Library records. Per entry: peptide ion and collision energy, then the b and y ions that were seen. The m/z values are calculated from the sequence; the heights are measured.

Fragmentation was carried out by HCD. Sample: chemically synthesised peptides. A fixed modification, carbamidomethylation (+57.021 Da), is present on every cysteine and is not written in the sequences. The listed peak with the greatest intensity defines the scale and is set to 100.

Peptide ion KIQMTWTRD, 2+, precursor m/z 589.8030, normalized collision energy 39
134.045 3 y1
242.186 9 b2
289.140 1 y4++
290.146 7 y2
370.245 6 b3
391.194 13 y3
577.273 22 y4
678.321 35 y5
809.361 51 y6
937.420 100 y7
1050.504 43 y8

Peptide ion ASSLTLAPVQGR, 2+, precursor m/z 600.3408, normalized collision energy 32
159.076 4 b2
175.119 4 y1
232.140 3 y2
246.108 4 b3
314.182 2 y6++
359.193 2 b4
360.199 3 y3
459.267 2 y4
460.240 4 b5
556.320 100 y5
573.324 2 b6
627.357 78 y6
740.441 52 y7
841.489 55 y8
954.573 5 y9
1041.605 4 y10

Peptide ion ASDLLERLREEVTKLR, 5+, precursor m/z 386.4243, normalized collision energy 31
159.076 4 b2
175.119 20 y1
208.653 1 y3++
259.176 4 y4++
288.203 27 y2
308.711 2 y5++
416.298 20 y3
433.933 9 y10+++
476.948 9 y11+++
514.642 54 y12+++
517.346 15 y4
552.337 100 y13+++
572.346 3 y9++
585.332 9 b15+++
590.679 77 y14+++
616.414 3 y5
745.457 2 y6

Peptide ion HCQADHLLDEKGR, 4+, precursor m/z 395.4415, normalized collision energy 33
175.119 9 y1
180.621 6 y3++
232.140 100 y2
245.143 10 y4++
298.097 20 b2
302.656 3 y5++
323.182 1 y8+++
359.198 5 y6++
360.235 22 y3
375.143 62 b6++
415.740 2 y7++
426.155 6 b3
431.685 15 b7++
484.270 4 y8++
488.227 3 b8++
489.278 10 y4
497.193 5 b4
545.740 13 b9++
604.305 15 y5
612.219 40 b5
717.389 12 y6
749.278 18 b6
830.473 5 y7
862.362 1 b7

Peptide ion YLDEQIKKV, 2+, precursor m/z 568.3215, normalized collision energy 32
118.086 3 y1
246.181 35 y2
277.155 28 b2
372.734 1 y6++
374.276 31 y3
392.182 15 b3
430.248 11 y7++
486.790 24 y8++
487.360 10 y4
509.782 4 b8++
521.224 4 b4
615.419 8 y5
649.283 10 b5
744.461 19 y6
762.367 4 b6
859.488 100 y7
972.572 28 y8
1018.557 1 b8

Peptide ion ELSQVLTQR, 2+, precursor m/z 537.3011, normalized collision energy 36
175.119 19 y1
243.134 13 b2
303.178 12 y2
330.166 2 b3
404.225 53 y3
517.309 100 y4
616.378 78 y5
744.436 27 y6
831.468 88 y7
944.552 2 y8

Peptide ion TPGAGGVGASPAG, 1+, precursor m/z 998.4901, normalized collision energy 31
199.108 16 b2
244.129 89 y3
256.129 19 b3
327.166 15 b4
331.161 48 y4
384.188 23 b5
441.209 42 b6
540.278 89 b7
597.299 37 b8
668.336 59 b9
755.368 100 b10
897.442 32 y12
923.458 22 b12

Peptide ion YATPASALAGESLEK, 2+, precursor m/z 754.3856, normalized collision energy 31
147.113 11 y1
235.108 98 b2
276.155 11 y2
336.155 26 b3
389.239 6 y3
476.271 24 y4
504.245 1 b5
586.812 55 y12++
605.314 7 y5
637.335 20 y13++
662.336 48 y6
733.373 66 y7
846.457 46 y8
917.494 29 y9
1004.526 73 y10
1075.563 39 y11
1172.616 100 y12
1273.663 9 y13
1344.701 3 y14